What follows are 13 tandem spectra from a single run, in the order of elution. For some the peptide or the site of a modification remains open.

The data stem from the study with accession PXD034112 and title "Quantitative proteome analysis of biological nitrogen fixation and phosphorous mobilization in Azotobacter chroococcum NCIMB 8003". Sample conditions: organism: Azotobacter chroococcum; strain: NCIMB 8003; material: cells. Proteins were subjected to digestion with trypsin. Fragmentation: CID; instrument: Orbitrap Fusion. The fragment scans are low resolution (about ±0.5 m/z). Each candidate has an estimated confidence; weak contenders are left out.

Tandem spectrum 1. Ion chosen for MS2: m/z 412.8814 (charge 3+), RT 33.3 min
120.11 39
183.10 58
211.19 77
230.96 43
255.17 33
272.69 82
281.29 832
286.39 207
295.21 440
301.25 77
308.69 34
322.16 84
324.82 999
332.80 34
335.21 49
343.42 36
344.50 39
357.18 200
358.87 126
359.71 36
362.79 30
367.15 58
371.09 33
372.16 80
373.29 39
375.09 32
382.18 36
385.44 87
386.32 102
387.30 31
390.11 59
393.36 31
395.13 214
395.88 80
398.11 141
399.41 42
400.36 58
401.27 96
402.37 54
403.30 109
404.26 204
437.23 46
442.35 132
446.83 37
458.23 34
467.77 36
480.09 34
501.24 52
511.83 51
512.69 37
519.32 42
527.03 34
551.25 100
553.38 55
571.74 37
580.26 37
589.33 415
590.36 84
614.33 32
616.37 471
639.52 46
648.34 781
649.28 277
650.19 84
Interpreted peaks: 322.16: y2 +FR, 437.23: y3 +D, 551.25: y4 +N, 648.34: y5 +P, 324.82: y5²⁺, 398.11: y6²⁺ +F, 519.32: y9²⁺ +GNA, 442.35: b5, 589.33: b6 +F, 295.21: b6²⁺, 458.23: b9²⁺ +PND, 183.10: b2-NH3, 286.39: b6-H2O²⁺, 120.11: immonium F, 590.36: b6 iso1, 649.28: y5 iso1
Potential peptides:
1. AKGNAFPNDFR: very strong

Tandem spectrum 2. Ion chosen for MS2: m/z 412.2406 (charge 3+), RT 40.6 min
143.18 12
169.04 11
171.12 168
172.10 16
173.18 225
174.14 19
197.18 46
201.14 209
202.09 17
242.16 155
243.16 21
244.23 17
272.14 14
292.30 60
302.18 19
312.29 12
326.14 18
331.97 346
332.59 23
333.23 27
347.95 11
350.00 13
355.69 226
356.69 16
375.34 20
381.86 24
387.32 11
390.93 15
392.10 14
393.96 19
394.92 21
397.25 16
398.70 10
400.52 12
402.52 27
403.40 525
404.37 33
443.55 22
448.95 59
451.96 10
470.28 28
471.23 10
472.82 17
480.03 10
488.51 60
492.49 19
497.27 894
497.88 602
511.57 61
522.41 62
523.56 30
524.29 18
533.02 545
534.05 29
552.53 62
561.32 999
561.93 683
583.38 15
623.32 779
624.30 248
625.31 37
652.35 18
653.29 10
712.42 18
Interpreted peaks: 333.23: y3 +TGR, 470.28: y4 +H, 292.30: y5²⁺ +L, 448.95: y8²⁺ +AIE, 497.27: y9²⁺ +P, 331.97: y9³⁺, 533.02: y10²⁺ +A, 355.69: y10³⁺, 561.32: y11²⁺ +G, 171.12: b2 +IG, 242.16: b3 +A, 471.23: y4 iso1
Potential peptides:
1. IGAPAIELHTGR: very strong

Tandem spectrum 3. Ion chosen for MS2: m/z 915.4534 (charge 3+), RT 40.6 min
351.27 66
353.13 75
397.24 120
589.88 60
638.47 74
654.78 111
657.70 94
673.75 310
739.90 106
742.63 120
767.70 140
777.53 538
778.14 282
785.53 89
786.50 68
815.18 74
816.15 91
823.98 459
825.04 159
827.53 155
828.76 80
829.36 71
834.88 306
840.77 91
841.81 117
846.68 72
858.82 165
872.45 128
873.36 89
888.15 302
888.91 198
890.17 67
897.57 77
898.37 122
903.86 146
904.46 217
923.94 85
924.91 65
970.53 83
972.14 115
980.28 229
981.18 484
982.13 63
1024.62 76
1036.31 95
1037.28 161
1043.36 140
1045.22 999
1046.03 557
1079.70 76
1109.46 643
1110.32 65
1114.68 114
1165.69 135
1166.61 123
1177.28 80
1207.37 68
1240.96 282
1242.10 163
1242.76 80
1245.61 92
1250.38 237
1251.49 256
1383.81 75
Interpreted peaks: 673.75: y12²⁺, 888.15: y15²⁺ +EYH, 980.28: y17²⁺ +NA, 1045.22: y18²⁺ +E, 1109.46: y19²⁺ +K, 739.90: y19³⁺, 1165.69: y20²⁺ +L, 777.53: y20³⁺, 1251.49: y22²⁺ +GD, 834.88: y22³⁺, 785.53: b7, 970.53: b9 +NA, 1250.38: b22²⁺, 1242.76: y22-H2O²⁺, 397.24: b4-H2O, 1245.61: b11-NH3
Potential peptides:
1. ELGDLKENAEYHAAREQQGMVEAR: strong

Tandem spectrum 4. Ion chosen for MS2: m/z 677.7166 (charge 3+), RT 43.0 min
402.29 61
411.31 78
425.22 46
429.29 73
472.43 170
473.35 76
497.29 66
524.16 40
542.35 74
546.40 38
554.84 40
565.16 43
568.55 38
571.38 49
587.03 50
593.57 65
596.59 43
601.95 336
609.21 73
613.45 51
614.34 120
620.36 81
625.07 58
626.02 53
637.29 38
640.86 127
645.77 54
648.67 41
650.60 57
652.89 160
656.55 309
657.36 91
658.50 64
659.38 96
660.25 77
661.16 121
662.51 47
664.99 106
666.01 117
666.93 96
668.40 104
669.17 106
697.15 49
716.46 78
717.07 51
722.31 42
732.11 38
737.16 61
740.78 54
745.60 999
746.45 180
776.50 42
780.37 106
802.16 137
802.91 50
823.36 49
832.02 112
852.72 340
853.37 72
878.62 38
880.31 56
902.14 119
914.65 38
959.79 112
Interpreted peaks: 472.43: y4, 609.21: y5 +H, 722.31: y6 +L, 745.60: y15²⁺, 802.16: y16²⁺ +L, 852.72: y17²⁺ +T, 902.14: y18²⁺ +V, 601.95: y18³⁺, 959.79: y19²⁺ +D, 429.29: b4, 542.35: b5 +L, 780.37: b16²⁺, 659.38: y13-H2O²⁺, 668.40: y13²⁺ or a7
Potential peptides:
1. IDVTLPGRGQASGGLHPVTR: very strong

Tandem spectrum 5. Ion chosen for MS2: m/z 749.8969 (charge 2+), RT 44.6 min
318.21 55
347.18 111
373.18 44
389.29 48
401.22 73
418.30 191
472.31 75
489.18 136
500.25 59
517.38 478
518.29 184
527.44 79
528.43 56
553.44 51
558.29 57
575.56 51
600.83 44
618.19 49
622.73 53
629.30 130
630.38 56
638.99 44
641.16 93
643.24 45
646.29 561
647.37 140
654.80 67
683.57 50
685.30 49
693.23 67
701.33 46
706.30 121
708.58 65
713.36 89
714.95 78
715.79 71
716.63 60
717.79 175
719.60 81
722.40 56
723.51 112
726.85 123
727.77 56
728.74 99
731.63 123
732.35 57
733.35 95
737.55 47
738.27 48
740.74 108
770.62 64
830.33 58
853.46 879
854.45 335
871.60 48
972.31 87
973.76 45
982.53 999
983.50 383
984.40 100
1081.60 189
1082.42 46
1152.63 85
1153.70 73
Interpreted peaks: 527.44: y5, 853.46: y8 +PDN, 982.53: y9 +E, 1081.60: y10 +V, 1152.63: y11 +A, 347.18: b3 +FAQ, 418.30: b4 +A, 517.38: b5 +V, 646.29: b6 +E, 972.31: b9 +PDN, 401.22: b4-NH3, 500.25: b5-NH3, 629.30: b6-NH3, 740.74: precursor-H2O²⁺, 518.29: b5 iso1, 630.38: b6-NH3 iso1, 647.37: b6 iso1, 854.45: y8 iso1, 983.50: y9 iso1, 1082.42: y10 iso1, 1153.70: y11 iso1
Potential peptides:
1. FAQAVEPDNPAIAR: strong

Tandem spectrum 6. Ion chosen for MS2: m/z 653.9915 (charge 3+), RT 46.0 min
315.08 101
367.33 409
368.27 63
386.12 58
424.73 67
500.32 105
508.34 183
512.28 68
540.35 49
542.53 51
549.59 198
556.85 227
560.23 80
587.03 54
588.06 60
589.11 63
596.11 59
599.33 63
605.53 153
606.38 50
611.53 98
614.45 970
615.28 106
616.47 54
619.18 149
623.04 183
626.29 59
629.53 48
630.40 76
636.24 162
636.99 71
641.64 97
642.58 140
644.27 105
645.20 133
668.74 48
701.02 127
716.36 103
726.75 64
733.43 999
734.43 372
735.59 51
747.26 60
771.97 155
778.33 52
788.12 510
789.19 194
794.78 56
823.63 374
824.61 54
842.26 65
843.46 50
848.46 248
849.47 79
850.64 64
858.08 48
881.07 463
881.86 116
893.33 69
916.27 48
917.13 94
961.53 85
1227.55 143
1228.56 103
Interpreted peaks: 508.34: y4, 636.24: y5 +Q, 733.43: y6 +P, 367.33: y6²⁺, 788.12: y13²⁺, 823.63: y14²⁺ +A, 549.59: y14³⁺, 881.07: y15²⁺ +D, 611.53: y16³⁺ +A, 315.08: b4, 386.12: b5 +A, 1227.55: b12, 614.45: b12²⁺, 726.75: b14²⁺ +PQ, 893.33: b17²⁺ +YGL, 716.36: y6-NH3, 605.53: b12-H2O²⁺ or y16-H2O³⁺, 734.43: y6 iso1, 1228.56: b12 iso1
Potential peptides:
1. AGADAC[+57.0215]RPEELGPQYGLR: very strong

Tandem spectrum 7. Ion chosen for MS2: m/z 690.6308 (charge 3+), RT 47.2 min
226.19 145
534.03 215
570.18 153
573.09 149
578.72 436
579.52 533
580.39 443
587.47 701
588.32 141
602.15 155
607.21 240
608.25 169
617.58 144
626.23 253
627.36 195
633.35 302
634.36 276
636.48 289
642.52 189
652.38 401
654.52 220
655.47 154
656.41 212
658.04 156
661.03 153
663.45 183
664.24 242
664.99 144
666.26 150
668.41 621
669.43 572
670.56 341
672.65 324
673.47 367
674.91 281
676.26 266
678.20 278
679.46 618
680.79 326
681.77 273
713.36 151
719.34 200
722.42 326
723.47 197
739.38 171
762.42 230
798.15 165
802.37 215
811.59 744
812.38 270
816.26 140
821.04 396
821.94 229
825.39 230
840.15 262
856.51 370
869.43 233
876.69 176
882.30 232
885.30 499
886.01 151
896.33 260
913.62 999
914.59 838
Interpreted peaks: 607.21: y5, 722.42: y6 +D, 869.43: y7 +F, 821.04: y14²⁺, 856.51: y15²⁺ +A, 913.62: y16²⁺ +D, 652.38: y17³⁺ +K, 602.15: b6, 674.91: b12²⁺, 825.39: b15²⁺ +DAD, 226.19: b2-H2O, 723.47: y6 iso1
Potential peptides:
1. DKDAGDDEAM[+15.9949]HFDADFVR: strong

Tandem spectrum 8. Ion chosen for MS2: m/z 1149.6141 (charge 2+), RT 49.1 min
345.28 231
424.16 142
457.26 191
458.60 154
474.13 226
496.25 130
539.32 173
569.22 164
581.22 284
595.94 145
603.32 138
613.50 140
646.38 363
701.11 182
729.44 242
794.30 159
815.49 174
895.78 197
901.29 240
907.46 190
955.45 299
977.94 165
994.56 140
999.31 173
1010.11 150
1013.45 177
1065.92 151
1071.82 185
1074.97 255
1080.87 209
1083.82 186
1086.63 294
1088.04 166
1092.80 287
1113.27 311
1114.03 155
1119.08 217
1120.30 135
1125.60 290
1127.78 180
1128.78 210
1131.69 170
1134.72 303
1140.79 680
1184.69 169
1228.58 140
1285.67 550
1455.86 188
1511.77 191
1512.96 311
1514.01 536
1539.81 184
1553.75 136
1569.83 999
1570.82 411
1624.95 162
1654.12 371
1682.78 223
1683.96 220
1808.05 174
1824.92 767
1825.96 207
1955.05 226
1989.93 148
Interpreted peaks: 646.38: y7, 1086.63: y12, 1228.58: y14 +AA, 1285.67: y15 +G, 1455.86: y17 +GL, 1512.96: y18 +G, 1569.83: y19 +G, 1682.78: y20 +I, 1824.92: y22 +AA, 345.28: b3 +SRT, 474.13: b4 +E, 729.44: b7 +AAI, 1013.45: b11, 1539.81: b18, 955.45: y10-NH3, 1808.05: y22-NH3, 815.49: a9, 1184.69: a14, 1624.95: a19, 457.26: b4-NH3 or y5-H2O, 1140.79: precursor-H2O²⁺, 1570.82: y19 iso1, 1683.96: y20 iso1, 1825.96: y22 iso1
Potential peptides:
1. SRTEAAIGGGLGAAGGNVIGNSVGGR: strong

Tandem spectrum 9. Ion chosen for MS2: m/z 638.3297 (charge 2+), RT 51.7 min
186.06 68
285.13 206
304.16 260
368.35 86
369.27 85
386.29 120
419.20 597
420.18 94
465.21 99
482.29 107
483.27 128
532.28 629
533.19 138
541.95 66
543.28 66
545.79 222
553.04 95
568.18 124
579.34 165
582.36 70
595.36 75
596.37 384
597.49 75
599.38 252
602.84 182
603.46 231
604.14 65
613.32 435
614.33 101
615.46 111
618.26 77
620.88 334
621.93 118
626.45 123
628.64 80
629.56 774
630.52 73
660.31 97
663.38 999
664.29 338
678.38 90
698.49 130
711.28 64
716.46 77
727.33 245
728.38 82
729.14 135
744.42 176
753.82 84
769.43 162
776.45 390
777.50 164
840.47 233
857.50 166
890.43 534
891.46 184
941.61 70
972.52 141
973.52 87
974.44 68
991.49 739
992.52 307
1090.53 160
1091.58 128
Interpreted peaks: 304.16: y2 +ER, 419.20: y3 +D, 532.28: y4 +L, 663.38: y5 +M, 776.45: y6 +L, 890.43: y7 +N, 991.49: y8 +T, 1090.53: y9 +V, 545.79: y9²⁺, 602.84: y10²⁺ +N, 186.06: b2 +AN, 285.13: b3 +V, 386.29: b4 +T, 613.32: b6 +NL, 744.42: b7 +M, 857.50: b8 +L, 972.52: b9 +D, 482.29: b5-H2O, 483.27: b5-NH3, 595.36: b6-H2O, 727.33: b7-NH3, 840.47: b8-NH3, 716.46: a7, 629.56: precursor-H2O²⁺, 420.18: y3 iso1, 533.19: y4 iso1, 614.33: b6 iso1, 664.29: y5 iso1, 728.38: b7-NH3 iso1, 777.50: y6 iso1, 891.46: y7 iso1, 992.52: y8 iso1, 1091.58: y9 iso1
Potential peptides:
1. ANVTNLMLDER: very strong

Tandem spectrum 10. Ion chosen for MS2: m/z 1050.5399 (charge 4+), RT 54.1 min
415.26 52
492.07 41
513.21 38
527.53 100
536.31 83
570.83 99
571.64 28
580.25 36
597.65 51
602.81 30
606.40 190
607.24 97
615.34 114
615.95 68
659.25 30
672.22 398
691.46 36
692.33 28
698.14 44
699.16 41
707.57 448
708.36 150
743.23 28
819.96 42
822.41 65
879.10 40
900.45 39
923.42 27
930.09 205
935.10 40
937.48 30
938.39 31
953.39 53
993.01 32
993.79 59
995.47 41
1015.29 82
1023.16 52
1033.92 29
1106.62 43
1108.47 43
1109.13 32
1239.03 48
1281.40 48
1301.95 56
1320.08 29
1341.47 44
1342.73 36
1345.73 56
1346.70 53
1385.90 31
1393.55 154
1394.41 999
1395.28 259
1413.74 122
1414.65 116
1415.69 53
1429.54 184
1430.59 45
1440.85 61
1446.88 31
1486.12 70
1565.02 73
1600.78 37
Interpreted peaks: 822.41: y7, 1345.73: y13, 1108.47: y21²⁺, 1281.40: y24²⁺ +TED, 1393.55: y26²⁺ +PQ, 1429.54: y27²⁺ +A, 1565.02: y30²⁺ +SAL, 691.46: b5, 536.31: b9²⁺, 615.34: b11²⁺ +SA, 1342.73: b12 +L, 672.22: b12²⁺, 1413.74: b13 +A, 707.57: b13²⁺, 819.96: b15²⁺ +PQ, 935.10: b17²⁺ +TE, 527.53: b9-H2O²⁺, 570.83: b10-H2O²⁺, 606.40: b11-H2O²⁺, 1346.70: y13 iso1, 1414.65: b13 iso1
Potential peptides:
1. RMQFQHATASALAPQTEDGDLEVVEEPQAGAVPVRPEPK: strong

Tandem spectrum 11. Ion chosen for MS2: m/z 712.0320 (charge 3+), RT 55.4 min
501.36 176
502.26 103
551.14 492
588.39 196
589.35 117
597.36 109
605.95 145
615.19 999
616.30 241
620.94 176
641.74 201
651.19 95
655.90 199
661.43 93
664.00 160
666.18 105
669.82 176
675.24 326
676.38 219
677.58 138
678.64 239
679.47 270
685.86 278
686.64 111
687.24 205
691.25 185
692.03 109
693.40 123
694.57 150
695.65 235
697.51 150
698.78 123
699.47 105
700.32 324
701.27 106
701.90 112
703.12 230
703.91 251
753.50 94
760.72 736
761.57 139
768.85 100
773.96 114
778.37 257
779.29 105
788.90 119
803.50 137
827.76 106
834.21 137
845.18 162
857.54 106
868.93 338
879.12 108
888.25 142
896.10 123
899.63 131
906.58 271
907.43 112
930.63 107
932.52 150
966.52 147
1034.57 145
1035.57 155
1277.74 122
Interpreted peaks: 501.36: y5, 588.39: y6 +S, 675.24: y7 +S, 803.50: y8 +Q, 932.52: y9 +E, 551.14: y11²⁺ +PA, 760.72: y14²⁺ +YQQ, 834.21: y15²⁺ +F, 778.37: b7, 906.58: b8 +Q, 1034.57: b9 +Q, 773.96: b14²⁺, 597.36: b6-H2O, 615.19: b6 or y12²⁺, 779.29: b7 iso1, 907.43: b8 iso1
Potential peptides:
1. IADPAFYQQPAEQSSAALAR: very strong

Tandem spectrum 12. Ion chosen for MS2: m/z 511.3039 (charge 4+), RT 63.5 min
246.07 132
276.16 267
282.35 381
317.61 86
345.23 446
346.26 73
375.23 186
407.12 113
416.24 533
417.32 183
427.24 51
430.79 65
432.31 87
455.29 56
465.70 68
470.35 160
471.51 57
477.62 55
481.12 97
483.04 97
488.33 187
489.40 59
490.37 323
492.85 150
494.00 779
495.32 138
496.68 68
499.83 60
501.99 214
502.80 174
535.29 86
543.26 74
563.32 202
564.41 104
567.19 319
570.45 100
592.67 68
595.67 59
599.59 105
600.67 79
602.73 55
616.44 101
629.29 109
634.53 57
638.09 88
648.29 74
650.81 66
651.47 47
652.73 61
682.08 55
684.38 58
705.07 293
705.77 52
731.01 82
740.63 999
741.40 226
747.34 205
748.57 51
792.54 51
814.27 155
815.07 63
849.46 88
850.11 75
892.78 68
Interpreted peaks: 246.07: y2 +AR, 345.23: y3 +V, 416.24: y4 +A, 563.32: y5 +F, 282.35: y5²⁺, 634.53: y6 +A, 705.07: b13²⁺, 740.63: b14²⁺ +A, 494.00: b14³⁺, 814.27: b15²⁺ +F, 849.46: b16²⁺ +A, 616.44: y6-H2O, 417.32: y4 iso1
Potential peptides:
1. LAKGETLDKLLPEAFAVAR: weak
2. IAKGETLDKLLPEAFAVAR: weak
The sequence fits with Ile and with Leu.

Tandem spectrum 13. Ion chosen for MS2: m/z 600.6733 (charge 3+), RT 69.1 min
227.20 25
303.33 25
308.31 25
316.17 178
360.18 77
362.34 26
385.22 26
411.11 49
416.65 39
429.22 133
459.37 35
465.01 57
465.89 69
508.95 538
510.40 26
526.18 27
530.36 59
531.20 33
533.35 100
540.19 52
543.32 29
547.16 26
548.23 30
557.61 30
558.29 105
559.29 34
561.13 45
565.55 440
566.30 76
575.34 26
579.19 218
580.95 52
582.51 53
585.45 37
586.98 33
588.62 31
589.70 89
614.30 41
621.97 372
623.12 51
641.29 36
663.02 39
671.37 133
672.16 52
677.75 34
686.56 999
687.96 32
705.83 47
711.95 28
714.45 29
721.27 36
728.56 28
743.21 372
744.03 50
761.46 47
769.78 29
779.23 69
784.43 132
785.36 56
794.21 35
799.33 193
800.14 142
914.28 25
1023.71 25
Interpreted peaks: 360.18: y3 +ANR, 459.37: y4 +V, 508.95: y9²⁺, 565.55: y10²⁺ +L, 621.97: y11²⁺ +L, 686.56: y12²⁺ +E, 743.21: y13²⁺ +L, 799.33: y14²⁺ +L, 533.35: y14³⁺, 316.17: b3 +SDL, 429.22: b4 +L, 558.29: b5 +E, 784.43: b7 +LL, 671.37: b6 or b12²⁺, 559.29: b5 iso1, 785.36: b7 iso1
Potential peptides:
1. SDLLELLSVQDKVANR: very strong